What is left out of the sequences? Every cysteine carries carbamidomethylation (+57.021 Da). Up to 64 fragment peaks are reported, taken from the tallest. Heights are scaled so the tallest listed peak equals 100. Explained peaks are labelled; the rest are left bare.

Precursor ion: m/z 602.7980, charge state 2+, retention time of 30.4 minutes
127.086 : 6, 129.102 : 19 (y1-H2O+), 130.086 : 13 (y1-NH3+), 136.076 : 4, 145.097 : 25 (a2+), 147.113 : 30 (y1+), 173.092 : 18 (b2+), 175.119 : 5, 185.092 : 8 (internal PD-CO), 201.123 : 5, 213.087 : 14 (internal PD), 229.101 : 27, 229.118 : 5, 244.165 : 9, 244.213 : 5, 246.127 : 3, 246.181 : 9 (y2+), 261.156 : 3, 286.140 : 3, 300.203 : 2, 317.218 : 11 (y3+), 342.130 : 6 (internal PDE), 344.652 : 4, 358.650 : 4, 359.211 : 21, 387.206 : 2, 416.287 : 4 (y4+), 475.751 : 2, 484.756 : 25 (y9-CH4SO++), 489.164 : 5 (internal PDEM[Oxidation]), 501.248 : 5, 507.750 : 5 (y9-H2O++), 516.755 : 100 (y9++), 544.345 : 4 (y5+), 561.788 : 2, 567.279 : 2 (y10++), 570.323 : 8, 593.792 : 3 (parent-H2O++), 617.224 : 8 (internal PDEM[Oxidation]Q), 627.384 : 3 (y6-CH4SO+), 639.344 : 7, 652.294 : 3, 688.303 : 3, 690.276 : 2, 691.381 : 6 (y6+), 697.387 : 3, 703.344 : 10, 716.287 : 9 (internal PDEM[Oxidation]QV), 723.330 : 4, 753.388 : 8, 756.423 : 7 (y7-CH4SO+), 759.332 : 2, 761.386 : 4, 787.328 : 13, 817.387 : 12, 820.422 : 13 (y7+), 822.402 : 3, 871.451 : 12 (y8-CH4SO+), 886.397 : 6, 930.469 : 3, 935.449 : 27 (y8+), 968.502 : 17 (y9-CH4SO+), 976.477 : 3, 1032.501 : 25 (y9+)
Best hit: ATPDEM[Oxidation]QVAVK, high
PTMs: oxidation on M6
Elemental formula: C50H85N13O19S
Calculated mass: 1203.5805 Da
Matched intensity: 67%
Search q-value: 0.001
Source protein: Uncharacterized protein (EHI_083620, C4M946)
Residues: 678-688
Protein's organism: Entamoeba histolytica

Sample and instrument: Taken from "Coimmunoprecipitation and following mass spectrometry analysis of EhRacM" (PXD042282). Sampled organism(s): Entamoeba histolytica HM-1:IMSS. Recorded for this sample: strain: HM-1:IMSS; material: trophozoites; genotype: HA-EhRacM overexpression; treatment: DSP crosslinking; medium: BIS medium; extract: anti-HA co-immunoprecipitation eluate. The protease used was trypsin. Mass spectrometer used: Orbitrap Fusion Lumos.